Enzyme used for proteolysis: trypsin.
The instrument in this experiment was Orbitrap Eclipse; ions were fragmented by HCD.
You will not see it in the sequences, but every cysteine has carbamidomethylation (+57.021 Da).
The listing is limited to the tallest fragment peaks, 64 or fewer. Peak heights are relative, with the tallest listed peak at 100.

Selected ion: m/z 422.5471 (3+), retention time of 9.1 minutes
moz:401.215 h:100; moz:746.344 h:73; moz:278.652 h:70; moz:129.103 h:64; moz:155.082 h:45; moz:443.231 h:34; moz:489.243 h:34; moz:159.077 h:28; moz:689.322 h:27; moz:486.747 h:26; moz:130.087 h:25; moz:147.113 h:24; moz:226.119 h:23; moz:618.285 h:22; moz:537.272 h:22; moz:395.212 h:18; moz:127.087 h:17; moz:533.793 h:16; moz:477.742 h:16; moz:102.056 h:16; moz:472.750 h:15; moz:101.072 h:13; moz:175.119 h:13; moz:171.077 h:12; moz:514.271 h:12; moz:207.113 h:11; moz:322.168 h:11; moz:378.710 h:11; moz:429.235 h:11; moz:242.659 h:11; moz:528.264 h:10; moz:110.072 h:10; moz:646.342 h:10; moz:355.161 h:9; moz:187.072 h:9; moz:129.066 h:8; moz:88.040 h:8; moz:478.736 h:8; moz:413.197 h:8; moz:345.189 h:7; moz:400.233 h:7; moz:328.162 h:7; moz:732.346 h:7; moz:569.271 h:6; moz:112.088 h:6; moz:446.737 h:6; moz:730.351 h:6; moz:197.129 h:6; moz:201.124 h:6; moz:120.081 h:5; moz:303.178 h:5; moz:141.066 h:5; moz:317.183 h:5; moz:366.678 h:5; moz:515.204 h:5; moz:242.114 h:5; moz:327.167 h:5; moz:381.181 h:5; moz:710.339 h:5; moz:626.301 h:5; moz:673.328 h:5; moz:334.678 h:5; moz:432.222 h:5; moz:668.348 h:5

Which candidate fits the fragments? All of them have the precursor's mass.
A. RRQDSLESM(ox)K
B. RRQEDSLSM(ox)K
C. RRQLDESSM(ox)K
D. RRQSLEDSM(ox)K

A, that is, RRQDSLESM(ox)K.

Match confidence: 99%
Fragment ions: y1 = 147.113, y3 = 381.181, y6 = 710.339, b4 2+ = 278.652, b5 2+ = 322.168, b6 2+ = 378.710, b7 2+ = 443.231, b8 2+ = 486.747, y1-H2O = 129.103, y1-NH3 = 130.087, y3-CH4SO = 317.183, y6-CH4SO = 646.342, b5-NH3 = 626.301, b8-H2O 2+ = 477.742, precursor-CH4SO 3+ = 401.215, imm D = 88.040, imm Q = 101.072, imm E = 102.056, imm R-NH3 = 112.088